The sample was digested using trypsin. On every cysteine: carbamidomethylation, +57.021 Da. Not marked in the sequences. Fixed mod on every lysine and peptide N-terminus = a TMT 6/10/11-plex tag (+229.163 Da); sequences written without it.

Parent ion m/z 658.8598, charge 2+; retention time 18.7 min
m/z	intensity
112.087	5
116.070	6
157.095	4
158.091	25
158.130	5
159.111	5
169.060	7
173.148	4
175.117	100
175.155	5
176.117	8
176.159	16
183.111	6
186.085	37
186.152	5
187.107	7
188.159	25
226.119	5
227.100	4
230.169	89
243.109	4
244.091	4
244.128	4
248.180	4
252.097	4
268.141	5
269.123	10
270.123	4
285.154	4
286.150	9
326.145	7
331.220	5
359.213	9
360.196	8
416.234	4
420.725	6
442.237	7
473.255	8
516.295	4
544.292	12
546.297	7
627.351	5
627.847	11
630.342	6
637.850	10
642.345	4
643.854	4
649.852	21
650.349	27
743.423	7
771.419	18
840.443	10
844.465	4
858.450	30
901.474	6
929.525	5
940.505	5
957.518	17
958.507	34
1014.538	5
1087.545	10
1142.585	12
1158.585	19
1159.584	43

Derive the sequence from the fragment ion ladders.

Neutral precursor mass: 1315.705 Da, from m/z 658.8598 at charge 2+.

For the y series, read from the C-terminus and start from water plus a proton (19.018):
y1 175.117: +156.099 = R
y3 360.196: +185.079 = possibly A + N, or G + Q (order not shown)
y5 546.297: +186.101 = possibly S + V (order not shown)
y(n) 844.465: +298.168 = a gap (residues unknown)
y(n) 901.474: +57.009 = G
y(n) 958.507: +57.033 = G
What is left from the last y ion to MH+: 358.21 = E with the terminal +229.16

b fragments, read from the N-terminus, starting with one proton (1.007):
b1 359.213: +358.206 = E with the terminal +229.16
b2 416.234: +57.021 = G
b3 473.255: +57.021 = G
b4 544.292: +71.037 = A
b6 771.419: +227.127 = possibly A + R, or L/I + N, or Q + V (order not shown)
b7 858.450: +87.031 = S
b8 957.518: +99.068 = V
b9 1014.538: +57.020 = G
b10 1142.585: +128.047 = Q
Interval from the last b ion to the full peptide (MH+ less H2O): 156.12 = R

That gives EGGA{227.127}SVGQR; these steps do not settle the rest.

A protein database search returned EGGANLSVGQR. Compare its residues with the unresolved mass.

227.127 Da is NL, whose residues add up to 227.127.
Total: 1315.705 Da calculated, 1315.705 Da from the precursor.

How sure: 99%
Peaks accounted for: 175.117 y1, 360.196 y3, 546.297 y5, 844.465 y8, 901.474 y9, 958.507 y10, 359.213 b1, 416.234 b2, 473.255 b3, 544.292 b4, 771.419 b6, 858.450 b7, 957.518 b8, 1014.538 b9, 1142.585 b10, 158.091 y1-17, 286.150 y2-17, 442.237 y4-17, 840.443 b7-18, 940.505 b8-17, 331.220 a1, 516.295 a4, 743.423 a6, 929.525 a8, 649.852 p-18^2, 650.349 p-17^2, 157.095 int. VG, 159.111 int. SV-28, 186.085 int. AN, 187.107 int. SV, 226.119 int. SVG-18, 243.109 int. GAN, 244.128 int. SVG, 285.154 int. VGQ, 112.087 immonium R-17, 230.169 tag ion